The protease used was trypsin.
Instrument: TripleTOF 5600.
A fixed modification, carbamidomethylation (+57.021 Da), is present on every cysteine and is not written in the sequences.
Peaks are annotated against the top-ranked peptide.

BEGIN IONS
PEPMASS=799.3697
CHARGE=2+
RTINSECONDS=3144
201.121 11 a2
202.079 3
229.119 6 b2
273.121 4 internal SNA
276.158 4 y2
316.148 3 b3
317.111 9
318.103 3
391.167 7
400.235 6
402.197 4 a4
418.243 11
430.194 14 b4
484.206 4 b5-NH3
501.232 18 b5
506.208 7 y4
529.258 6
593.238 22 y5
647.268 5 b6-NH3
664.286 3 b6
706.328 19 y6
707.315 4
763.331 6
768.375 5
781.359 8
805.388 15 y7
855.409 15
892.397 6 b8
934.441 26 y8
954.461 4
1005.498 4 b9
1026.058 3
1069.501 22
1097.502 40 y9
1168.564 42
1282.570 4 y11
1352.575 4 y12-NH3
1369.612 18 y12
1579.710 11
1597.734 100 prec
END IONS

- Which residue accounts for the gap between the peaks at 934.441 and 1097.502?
  For a gap of 163.061, the match is tyrosine (Y), with residue mass 163.063.

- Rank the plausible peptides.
  DISNAYEVLSDDEK 90%

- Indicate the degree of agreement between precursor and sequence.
  Error +5.8 ppm vs. calculated m/z 799.3650.

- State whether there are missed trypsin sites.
  No.

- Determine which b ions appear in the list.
  b2, b3, b4, b5, b6, b8 and b9.

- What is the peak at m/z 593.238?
  The peak at m/z 593.238 belongs to y5, i.e. the last 5 residues (SDDEK), charge 1+.